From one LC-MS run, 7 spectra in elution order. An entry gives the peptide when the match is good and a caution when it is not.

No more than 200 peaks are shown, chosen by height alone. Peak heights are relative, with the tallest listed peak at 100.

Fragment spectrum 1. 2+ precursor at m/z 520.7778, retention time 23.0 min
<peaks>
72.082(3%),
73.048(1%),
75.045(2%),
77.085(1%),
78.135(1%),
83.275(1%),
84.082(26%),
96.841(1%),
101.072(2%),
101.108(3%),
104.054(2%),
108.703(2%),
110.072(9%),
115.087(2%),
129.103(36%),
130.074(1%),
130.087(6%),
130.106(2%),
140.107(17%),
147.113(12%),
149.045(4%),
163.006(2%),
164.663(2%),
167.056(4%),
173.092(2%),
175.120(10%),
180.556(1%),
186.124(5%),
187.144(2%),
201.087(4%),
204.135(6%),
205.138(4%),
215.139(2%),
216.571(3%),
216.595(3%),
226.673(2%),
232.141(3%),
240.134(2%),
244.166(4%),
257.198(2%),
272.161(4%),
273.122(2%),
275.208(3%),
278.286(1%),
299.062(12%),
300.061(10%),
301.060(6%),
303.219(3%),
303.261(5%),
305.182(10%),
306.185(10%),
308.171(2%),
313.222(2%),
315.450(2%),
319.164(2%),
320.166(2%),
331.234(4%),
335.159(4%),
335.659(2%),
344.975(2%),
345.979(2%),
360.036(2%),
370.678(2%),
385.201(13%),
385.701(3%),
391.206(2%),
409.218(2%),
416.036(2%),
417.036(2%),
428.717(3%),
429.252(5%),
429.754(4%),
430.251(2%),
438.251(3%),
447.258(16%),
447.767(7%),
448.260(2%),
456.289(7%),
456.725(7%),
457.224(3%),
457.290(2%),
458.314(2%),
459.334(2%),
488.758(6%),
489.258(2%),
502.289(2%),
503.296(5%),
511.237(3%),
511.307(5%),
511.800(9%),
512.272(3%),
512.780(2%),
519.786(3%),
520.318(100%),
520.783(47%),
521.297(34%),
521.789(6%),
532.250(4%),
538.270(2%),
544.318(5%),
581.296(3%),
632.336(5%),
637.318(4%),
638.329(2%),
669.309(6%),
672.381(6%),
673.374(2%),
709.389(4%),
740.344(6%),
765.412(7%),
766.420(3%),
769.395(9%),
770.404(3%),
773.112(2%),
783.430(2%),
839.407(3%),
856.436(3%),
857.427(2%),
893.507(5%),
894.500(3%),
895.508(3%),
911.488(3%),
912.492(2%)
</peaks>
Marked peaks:
- y1, 147.11
- y4, 503.30
- y5, 632.34
- y6, 769.40
- y6(2+), 385.20
- y7, 856.44
- y7(2+), 428.72
- b2, 272.16
- b3, 409.22
- y1-H2O, 129.10
- y1-NH3, 130.09
- y7-NH3, 839.41
- b3-H2O, 391.21
- a2, 244.17
- Imm-K-NH3, 84.08
- Imm-K, 101.11
- Imm-H, 110.07
- y1-H2O M+1, 130.11
- y6(2+) M+1, 385.70
- y6 M+1, 770.40
Match: K(+56.03)SHEAREK (confidence 0.90)
Elemental formula: C43H73N15O15
Precursor mass error: -0.0 ppm
Backbone bonds with an ion: 5 of 7
Protein's organism: Homo sapiens
Precursor neutral mass: 1039.541 Da

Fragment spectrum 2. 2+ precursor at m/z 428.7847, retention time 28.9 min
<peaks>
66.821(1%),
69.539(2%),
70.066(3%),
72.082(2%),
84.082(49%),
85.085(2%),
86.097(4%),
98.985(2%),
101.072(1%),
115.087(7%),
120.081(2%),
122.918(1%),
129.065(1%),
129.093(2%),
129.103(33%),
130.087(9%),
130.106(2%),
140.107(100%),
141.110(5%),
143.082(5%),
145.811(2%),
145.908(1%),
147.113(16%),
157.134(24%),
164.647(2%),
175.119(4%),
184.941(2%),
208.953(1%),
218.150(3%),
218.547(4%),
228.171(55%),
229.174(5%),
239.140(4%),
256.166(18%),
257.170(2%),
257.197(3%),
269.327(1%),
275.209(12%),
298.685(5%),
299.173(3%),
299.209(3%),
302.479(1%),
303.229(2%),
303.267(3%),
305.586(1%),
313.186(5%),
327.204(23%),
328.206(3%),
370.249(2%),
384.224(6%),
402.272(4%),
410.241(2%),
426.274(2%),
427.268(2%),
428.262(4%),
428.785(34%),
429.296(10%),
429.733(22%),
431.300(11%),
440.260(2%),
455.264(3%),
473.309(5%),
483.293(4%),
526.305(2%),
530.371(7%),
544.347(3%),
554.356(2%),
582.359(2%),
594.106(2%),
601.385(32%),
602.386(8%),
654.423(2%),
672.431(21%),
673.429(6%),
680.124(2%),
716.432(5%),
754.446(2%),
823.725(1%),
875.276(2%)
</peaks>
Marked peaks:
- y1, 147.11
- y2, 275.21
- y4, 431.30
- y5, 530.37
- b2, 256.17
- b3, 327.20
- b4, 426.27
- b5, 483.29
- b6, 582.36
- y1-H2O, 129.10
- y1-NH3, 130.09
- y2-H2O, 257.20
- b2-NH3, 239.14
- a1, 157.13
- a2, 228.17
- a3, 299.21
- prec(2+), 428.79
- int(AAVG), 299.17
- Imm-V, 72.08
- Imm-K-NH3, 84.08
- Imm-K-NH3 M+1, 85.09
- y1-H2O M+1, 130.11
- a2 M+1, 229.17
- b2 M+1, 257.17
- b3 M+1, 328.21
Match: K(+56.03)AAVGVKK (confidence 0.85) / (+56.03)-KAAVGVKK (confidence 0.05)
The peaks do not settle the modification site.
Elemental formula: C39H73N11O10
Precursor mass error: +0.8 ppm
Backbone bonds with an ion: 6 of 7
Protein's organism: Homo sapiens
Precursor neutral mass: 855.555 Da

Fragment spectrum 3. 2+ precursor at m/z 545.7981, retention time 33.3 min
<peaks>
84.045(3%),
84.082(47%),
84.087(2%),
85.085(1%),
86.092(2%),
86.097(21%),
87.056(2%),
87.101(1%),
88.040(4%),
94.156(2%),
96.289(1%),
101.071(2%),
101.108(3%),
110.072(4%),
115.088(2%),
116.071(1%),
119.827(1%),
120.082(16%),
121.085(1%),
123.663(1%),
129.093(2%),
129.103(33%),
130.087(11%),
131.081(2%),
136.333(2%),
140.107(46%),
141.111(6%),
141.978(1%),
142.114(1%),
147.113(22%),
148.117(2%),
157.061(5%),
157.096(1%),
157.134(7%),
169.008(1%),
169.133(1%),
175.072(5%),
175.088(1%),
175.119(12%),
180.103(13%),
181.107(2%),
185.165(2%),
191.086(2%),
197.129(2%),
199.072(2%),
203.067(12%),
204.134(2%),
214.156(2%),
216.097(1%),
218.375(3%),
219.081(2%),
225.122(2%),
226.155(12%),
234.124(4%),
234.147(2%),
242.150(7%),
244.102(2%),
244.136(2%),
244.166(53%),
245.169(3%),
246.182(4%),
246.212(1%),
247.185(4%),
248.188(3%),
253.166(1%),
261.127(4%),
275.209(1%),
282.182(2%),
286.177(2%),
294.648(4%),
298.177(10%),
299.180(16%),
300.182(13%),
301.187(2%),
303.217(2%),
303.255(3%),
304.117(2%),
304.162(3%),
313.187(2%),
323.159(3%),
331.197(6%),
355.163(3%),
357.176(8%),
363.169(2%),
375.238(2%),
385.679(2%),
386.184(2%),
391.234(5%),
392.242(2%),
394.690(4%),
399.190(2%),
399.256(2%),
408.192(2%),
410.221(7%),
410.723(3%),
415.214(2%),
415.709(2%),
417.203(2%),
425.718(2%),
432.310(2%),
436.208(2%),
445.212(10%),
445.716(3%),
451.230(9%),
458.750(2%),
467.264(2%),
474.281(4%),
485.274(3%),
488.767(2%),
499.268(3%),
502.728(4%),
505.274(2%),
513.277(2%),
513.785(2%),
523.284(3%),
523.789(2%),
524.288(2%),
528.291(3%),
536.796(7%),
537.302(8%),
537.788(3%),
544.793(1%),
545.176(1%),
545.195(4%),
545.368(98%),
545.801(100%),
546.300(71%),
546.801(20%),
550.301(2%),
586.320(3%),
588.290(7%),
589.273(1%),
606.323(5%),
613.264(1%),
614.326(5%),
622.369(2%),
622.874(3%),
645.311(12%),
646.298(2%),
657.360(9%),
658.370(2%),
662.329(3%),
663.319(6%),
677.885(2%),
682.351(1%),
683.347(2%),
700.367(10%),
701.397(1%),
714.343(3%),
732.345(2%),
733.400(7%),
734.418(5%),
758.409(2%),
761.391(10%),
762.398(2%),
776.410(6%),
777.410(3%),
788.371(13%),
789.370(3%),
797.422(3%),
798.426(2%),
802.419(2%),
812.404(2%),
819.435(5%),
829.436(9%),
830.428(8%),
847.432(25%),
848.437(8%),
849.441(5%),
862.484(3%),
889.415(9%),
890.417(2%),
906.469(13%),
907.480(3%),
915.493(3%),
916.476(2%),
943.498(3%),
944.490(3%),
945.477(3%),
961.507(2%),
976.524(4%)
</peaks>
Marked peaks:
- y1, 147.11
- y2, 244.17
- y3, 391.23
- y4, 505.27
- y5, 606.32
- y6, 734.42
- y8, 906.47
- b2, 242.15
- b3, 357.18
- b4, 485.27
- b5, 586.32
- b6, 700.37
- b7, 847.43
- y1-H2O, 129.10
- y1-NH3, 130.09
- y2-H2O, 226.16
- b2-NH3, 225.12
- b4-H2O, 467.26
- b6-H2O, 682.35
- b7-H2O(2+), 415.21
- b7-NH3(2+), 415.71
- a1, 157.13
- a2, 214.16
- a7, 819.44
- prec-H2O(2+), 536.80
- prec(2+), 545.80
- int(TNF), 363.17
- Imm-K-NH3, 84.08
- Imm-N, 87.06
- Imm-D, 88.04
- Imm-K, 101.11
- Imm-F, 120.08
- Imm-K-NH3 M+1, 85.09
- Imm-F M+1, 121.09
- y1 M+1, 148.12
- y2 M+1, 245.17
- prec-H2O(2+) M+1, 537.30
- prec(2+) M+1, 546.30
- prec(2+) M+2, 546.80
- b7 M+1, 848.44
- b7 M+2, 849.44
- y8 M+1, 907.48
Match: K(+56.03)GDKTNFPK (confidence 0.90)
Elemental formula: C49H79N13O15
Precursor mass error: -0.2 ppm
Backbone bonds with an ion: 8 of 8
Protein's organism: Homo sapiens
Precursor neutral mass: 1089.582 Da

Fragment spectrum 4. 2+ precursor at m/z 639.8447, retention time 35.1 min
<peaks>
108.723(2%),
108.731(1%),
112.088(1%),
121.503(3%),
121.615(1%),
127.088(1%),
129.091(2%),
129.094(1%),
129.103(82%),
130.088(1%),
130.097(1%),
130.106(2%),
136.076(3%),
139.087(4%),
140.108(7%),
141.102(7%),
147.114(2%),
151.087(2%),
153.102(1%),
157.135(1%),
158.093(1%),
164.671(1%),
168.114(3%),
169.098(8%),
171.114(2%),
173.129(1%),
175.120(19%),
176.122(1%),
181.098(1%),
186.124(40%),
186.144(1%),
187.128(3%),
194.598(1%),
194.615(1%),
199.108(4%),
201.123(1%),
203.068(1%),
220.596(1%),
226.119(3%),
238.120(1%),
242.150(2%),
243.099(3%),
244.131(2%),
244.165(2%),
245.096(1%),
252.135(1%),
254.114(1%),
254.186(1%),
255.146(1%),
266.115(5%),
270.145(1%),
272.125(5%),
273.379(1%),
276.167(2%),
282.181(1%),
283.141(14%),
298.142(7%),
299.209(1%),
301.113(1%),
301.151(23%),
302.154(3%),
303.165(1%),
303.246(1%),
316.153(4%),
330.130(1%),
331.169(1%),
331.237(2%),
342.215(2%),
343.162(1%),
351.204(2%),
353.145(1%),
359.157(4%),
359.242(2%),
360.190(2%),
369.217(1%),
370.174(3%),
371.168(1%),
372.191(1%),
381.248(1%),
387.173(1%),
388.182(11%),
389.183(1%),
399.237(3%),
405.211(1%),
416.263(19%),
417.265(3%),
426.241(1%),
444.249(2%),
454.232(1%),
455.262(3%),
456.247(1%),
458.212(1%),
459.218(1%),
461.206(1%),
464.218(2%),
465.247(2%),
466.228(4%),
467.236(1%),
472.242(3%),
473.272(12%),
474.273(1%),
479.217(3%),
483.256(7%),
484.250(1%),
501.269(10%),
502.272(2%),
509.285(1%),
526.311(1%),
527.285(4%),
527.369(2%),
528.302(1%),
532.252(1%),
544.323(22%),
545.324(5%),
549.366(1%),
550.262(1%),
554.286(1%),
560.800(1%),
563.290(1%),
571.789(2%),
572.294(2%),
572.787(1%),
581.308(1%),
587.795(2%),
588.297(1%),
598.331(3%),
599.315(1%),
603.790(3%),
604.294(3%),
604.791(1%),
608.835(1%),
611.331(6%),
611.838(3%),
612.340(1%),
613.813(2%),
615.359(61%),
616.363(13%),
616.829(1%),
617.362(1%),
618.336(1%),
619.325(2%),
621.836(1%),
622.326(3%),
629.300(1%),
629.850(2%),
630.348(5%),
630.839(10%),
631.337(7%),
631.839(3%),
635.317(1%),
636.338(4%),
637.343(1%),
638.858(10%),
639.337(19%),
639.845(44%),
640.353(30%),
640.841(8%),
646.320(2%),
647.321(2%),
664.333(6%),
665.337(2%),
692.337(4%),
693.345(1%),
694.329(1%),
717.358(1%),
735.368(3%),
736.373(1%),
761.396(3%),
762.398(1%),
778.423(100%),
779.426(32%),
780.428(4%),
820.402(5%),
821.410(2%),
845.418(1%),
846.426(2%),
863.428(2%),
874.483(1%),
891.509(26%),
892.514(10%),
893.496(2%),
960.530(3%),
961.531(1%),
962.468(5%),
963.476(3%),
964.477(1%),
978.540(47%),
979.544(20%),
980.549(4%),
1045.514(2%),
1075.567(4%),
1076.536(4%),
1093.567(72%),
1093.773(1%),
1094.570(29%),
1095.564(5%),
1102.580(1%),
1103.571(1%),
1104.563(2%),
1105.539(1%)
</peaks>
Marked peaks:
- y1, 175.12
- y2, 359.24
- y3, 416.26
- y4, 544.32
- y5, 615.36
- y6, 778.42
- y7, 891.51
- y8, 978.54
- y9, 1093.57
- y10(2+), 611.33
- b2, 186.12
- b3, 301.15
- b4, 388.18
- b5, 501.27
- b6, 664.33
- b7, 735.37
- b8, 863.43
- b10, 1104.56
- y1-NH3, 158.09
- y2-NH3, 342.22
- y3-NH3, 399.24
- y4-H2O, 526.31
- y5-NH3, 598.33
- y6-NH3, 761.40
- y7-NH3, 874.48
- y8-H2O, 960.53
- y9-NH3, 1076.54
- b2-H2O, 168.11
- b2-NH3, 169.10
- b3-H2O, 283.14
- b4-H2O, 370.17
- b5-H2O, 483.26
- b6-H2O, 646.32
- b7-H2O, 717.36
- b8-H2O, 845.42
- a4, 360.19
- a5, 473.27
- a6, 636.34
- prec-H2O(2+), 630.84
- prec(2+), 639.85
- int(SL-CO), 173.13
- int(SL), 201.12
- int(DS), 203.07
- int(GK(+56.03)), 242.15
- int(KD), 244.13
- int(DSL-H2O), 298.14
- int(DSL), 316.15
- int(KDSL), 444.25
- int(DSLY), 479.22
- Imm-R-NH3, 112.09
- Imm-Y, 136.08
- y1 M+1, 176.12
- b2 M+1, 187.13
- b3 M+1, 302.15
- b4 M+1, 389.18
- y3 M+1, 417.27
- a5 M+1, 474.27
- b5 M+1, 502.27
- y4 M+1, 545.32
- y10(2+) M+1, 611.84
- y10(2+) M+2, 612.34
- y5 M+1, 616.36
- y5 M+2, 617.36
- prec-H2O(2+) M+1, 631.34
- prec-H2O(2+) M+2, 631.84
- a6 M+1, 637.34
- b6-H2O M+1, 647.32
- b6 M+1, 665.34
- b7 M+1, 736.37
- y6-NH3 M+1, 762.40
- y6 M+1, 779.43
- y6 M+2, 780.43
- y7 M+1, 892.51
- y8-H2O M+1, 961.53
- y8 M+1, 979.54
- y8 M+2, 980.55
- y9 M+1, 1094.57
- y9 M+2, 1095.56
Match: GKDSLYAQGK(+56.03)R (confidence 0.90)
Elemental formula: C55H91N17O18
Precursor mass error: +1.6 ppm
Backbone bonds with an ion: 10 of 10
Protein's organism: Homo sapiens
Precursor neutral mass: 1277.675 Da

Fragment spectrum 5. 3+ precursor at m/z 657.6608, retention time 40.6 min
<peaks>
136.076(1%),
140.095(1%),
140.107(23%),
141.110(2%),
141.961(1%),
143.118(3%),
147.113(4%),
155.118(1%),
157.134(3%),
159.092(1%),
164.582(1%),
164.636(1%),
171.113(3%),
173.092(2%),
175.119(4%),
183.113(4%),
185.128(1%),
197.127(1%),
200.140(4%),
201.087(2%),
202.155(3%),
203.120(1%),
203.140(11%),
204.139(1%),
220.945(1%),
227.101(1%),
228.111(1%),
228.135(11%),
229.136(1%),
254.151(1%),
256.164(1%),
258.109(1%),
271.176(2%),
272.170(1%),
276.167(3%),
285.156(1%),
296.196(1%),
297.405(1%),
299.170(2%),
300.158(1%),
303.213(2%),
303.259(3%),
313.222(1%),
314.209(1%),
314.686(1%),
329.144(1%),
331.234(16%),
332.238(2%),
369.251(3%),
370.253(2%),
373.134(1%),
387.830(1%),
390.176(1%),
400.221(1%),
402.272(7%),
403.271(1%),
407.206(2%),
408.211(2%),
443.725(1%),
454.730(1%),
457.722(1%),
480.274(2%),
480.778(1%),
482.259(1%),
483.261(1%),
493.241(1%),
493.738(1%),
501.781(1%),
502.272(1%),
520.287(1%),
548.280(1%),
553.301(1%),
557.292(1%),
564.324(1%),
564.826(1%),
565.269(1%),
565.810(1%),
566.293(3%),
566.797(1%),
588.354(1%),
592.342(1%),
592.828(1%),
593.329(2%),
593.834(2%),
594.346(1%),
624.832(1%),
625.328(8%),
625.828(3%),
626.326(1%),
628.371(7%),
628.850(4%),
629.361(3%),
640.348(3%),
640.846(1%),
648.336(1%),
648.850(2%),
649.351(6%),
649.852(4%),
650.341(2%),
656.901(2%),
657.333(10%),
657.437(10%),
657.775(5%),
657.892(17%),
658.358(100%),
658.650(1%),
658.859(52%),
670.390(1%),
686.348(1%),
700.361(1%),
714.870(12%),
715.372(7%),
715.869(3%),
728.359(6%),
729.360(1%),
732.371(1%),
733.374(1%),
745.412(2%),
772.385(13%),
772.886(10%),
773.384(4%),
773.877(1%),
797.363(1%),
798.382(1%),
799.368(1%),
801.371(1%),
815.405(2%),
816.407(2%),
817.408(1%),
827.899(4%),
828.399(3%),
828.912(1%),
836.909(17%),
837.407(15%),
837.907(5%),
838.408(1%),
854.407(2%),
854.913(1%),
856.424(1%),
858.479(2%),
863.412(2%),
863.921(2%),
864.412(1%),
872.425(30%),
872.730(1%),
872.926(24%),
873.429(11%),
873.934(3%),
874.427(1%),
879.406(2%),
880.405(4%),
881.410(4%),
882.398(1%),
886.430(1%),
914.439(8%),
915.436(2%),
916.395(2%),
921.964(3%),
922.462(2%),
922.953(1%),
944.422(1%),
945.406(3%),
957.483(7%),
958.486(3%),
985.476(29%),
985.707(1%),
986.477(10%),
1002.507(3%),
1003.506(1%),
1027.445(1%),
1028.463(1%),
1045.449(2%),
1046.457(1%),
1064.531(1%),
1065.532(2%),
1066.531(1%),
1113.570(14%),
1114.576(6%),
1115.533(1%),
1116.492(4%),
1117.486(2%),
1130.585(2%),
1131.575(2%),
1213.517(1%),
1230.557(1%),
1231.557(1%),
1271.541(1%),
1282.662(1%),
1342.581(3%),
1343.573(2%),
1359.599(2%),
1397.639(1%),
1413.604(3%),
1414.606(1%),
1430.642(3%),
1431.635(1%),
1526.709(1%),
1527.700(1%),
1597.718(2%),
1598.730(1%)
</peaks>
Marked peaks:
- y1, 203.14
- y2, 331.23
- y3, 402.27
- y5, 628.37
- y5(2+), 314.69
- y9(2+), 564.32
- y10(2+), 628.85
- y12(2+), 714.87
- y13(2+), 772.39
- y14(2+), 836.91
- y15(2+), 872.43
- y16(2+), 921.96
- y17(2+), 957.48
- b3, 228.14
- b4, 299.17
- y1-H2O, 185.13
- y2-H2O, 313.22
- y2-NH3, 314.21
- y14-H2O(2+), 827.90
- y15-H2O(2+), 863.41
- a3, 200.14
- a4, 271.18
- int(VAE), 300.16
- int(AEDG), 373.13
- b3 M+1, 229.14
- y2 M+1, 332.24
- y9(2+) M+1, 564.83
- y12(2+) M+1, 715.37
- y12(2+) M+2, 715.87
- y13(2+) M+1, 772.89
- y13(2+) M+2, 773.38
- y14-H2O(2+) M+1, 828.40
- y14(2+) M+1, 837.41
- y14(2+) M+2, 837.91
- y14(2+) M+3, 838.41
- y15-H2O(2+) M+1, 863.92
- y15(2+) M+1, 872.93
- y15(2+) M+2, 873.43
- y15(2+) M+3, 873.93
- y16(2+) M+1, 922.46
Match: GAVAEDGDELRTEPEAKK(+56.03) (confidence 0.50) / GAVAEDGDELRTEPEAK(+56.03)K (confidence 0.40)
The peaks do not settle the modification site.
Protein's organism: Homo sapiens
Precursor neutral mass: 1969.961 Da

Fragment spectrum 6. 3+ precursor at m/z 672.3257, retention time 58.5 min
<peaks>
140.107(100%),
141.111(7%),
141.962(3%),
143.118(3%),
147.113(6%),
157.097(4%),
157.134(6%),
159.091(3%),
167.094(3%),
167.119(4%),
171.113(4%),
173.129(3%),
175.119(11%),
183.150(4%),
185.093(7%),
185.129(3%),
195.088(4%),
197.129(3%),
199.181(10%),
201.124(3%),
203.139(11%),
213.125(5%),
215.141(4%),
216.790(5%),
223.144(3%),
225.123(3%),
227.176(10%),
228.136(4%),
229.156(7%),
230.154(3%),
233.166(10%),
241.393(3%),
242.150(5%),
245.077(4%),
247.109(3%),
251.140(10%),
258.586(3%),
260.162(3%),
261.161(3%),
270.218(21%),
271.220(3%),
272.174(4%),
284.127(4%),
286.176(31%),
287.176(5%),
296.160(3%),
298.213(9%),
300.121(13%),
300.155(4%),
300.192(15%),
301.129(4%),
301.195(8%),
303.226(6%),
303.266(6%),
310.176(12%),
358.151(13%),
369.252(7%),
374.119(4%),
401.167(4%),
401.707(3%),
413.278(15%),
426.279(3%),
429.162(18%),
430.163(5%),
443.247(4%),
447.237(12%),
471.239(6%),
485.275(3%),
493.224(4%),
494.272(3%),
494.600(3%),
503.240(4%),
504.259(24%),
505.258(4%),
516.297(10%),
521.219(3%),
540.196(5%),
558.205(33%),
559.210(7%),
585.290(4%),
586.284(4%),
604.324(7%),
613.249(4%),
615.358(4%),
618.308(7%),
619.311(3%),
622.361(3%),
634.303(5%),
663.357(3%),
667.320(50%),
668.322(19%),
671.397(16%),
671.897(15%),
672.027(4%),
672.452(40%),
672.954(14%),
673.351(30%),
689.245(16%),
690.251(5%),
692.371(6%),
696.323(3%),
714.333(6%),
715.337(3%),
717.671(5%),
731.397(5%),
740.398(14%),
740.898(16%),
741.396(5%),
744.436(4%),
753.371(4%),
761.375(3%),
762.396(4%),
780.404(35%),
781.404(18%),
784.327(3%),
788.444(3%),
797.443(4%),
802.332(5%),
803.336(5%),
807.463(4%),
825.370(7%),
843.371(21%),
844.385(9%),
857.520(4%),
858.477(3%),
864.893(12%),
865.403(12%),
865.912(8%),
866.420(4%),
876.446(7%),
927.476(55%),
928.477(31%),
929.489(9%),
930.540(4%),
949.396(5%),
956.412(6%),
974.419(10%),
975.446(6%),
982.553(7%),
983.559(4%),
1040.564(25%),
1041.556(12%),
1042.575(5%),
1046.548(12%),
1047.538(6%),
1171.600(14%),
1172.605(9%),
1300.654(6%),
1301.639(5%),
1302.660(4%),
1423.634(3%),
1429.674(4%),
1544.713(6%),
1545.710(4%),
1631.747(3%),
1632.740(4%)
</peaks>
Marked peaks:
- y1, 147.11
- y2, 310.18
- y3, 447.24
- y4, 504.26
- y5, 667.32
- y6, 780.40
- y7, 927.48
- y8, 1040.56
- y9, 1171.60
- y10, 1300.65
- y11, 1429.67
- y12, 1544.71
- y13, 1631.75
- y14(2+), 864.89
- b2, 286.18
- b5, 585.29
- b6, 714.33
- b7, 843.37
- b8, 974.42
- b6-H2O, 696.32
- b7-H2O, 825.37
- b8-H2O, 956.41
- b14-NH3(2+), 844.39
- int(PSD), 300.12
- int(YGH), 358.15
- int(DEE), 374.12
- int(PSDE), 429.16
- int(IYGH), 471.24
- int(YGHY), 521.22
- int(PSDEE), 558.21
- int(PSDEEM), 689.25
- int(PSDE) M+1, 430.16
- y4 M+1, 505.26
- int(PSDEE) M+1, 559.21
- y5 M+1, 668.32
- int(PSDEEM) M+1, 690.25
- b6 M+1, 715.34
- y6 M+1, 781.40
- y7 M+1, 928.48
- y7 M+2, 929.49
- y9 M+1, 1172.61
- y12 M+1, 1545.71
- y13 M+1, 1632.74
Match: TK(+56.03)PSDEEMLFIYGHYK as its M+1 isotope (confidence 0.90)
Elemental formula: C93H136N20O28S
Backbone bonds with an ion: 14 of 15
Protein's organism: Homo sapiens
Precursor neutral mass: 2013.955 Da (M+1 peak)

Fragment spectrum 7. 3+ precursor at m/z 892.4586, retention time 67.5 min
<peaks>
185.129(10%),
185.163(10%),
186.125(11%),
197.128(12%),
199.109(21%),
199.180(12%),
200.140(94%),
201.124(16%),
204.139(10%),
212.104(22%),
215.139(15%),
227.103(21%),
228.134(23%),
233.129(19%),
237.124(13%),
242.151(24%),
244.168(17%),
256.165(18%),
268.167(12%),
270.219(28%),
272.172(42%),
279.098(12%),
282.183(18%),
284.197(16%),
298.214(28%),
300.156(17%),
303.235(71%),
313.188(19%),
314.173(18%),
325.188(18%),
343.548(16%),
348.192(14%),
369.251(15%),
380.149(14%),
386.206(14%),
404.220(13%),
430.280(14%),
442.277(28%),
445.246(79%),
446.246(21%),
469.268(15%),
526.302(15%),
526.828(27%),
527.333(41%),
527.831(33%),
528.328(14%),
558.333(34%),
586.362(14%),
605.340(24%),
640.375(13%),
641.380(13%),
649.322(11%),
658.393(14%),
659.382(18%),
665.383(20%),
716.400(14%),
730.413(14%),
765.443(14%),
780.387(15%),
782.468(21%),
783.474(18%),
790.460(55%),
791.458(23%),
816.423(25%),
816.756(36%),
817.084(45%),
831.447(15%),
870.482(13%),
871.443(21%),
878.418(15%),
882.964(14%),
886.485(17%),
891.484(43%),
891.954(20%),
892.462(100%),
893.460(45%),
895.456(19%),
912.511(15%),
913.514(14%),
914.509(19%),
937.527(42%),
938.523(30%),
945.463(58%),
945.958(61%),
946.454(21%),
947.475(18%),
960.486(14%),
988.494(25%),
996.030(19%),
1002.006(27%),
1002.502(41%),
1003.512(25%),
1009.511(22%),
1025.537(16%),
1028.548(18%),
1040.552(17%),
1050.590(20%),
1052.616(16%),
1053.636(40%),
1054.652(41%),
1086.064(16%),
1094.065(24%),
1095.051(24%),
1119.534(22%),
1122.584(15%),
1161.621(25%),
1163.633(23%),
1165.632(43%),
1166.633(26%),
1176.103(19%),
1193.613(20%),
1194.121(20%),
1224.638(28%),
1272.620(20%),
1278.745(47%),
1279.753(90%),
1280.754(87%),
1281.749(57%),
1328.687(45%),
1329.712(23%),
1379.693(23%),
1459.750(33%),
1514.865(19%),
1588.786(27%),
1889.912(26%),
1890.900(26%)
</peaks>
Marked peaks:
- y4, 442.28
- y5, 605.34
- y7, 790.46
- y8, 937.53
- y8(2+), 469.27
- y10, 1165.63
- y11, 1328.69
- y12, 1459.75
- y13, 1588.79
- y16, 1889.91
- y16(2+), 945.46
- y17(2+), 1002.01
- y18(2+), 1094.07
- b2, 228.13
- b3, 325.19
- y6-NH3, 716.40
- a2, 200.14
- int(GPI), 268.17
- int(PYK(+56.03)), 445.25
- int(LPYK(+56.03)), 558.33
- int(PYK(+56.03)IT), 659.38
- int(PYK(+56.03)ITA), 730.41
- int(PYK(+56.03)) M+1, 446.25
- y7 M+1, 791.46
- y8 M+1, 938.52
- y16(2+) M+1, 945.96
- y16(2+) M+2, 946.45
- y17(2+) M+1, 1002.50
- y10 M+1, 1166.63
Match: NLPYK(+56.03)ITAEEMYDIFGKYGPIR as its M+1 isotope (confidence 0.90)
Elemental formula: C125H188N28O35S
Backbone bonds with an ion: 13 of 21
Protein's organism: Homo sapiens
Precursor neutral mass: 2674.354 Da (M+1 peak)

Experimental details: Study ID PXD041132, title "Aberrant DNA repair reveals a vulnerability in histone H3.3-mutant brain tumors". The sample material stems from Homo sapiens. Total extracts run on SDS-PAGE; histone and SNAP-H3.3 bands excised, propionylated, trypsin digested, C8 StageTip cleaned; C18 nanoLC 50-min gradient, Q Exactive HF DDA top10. Conditions of this sample: strain: U2OS; material: cells (histone gel bands from total extract). Protein cleavage by trypsin. The peptide ions were fragmented by HCD; the mass spectrometer was Q Exactive HF.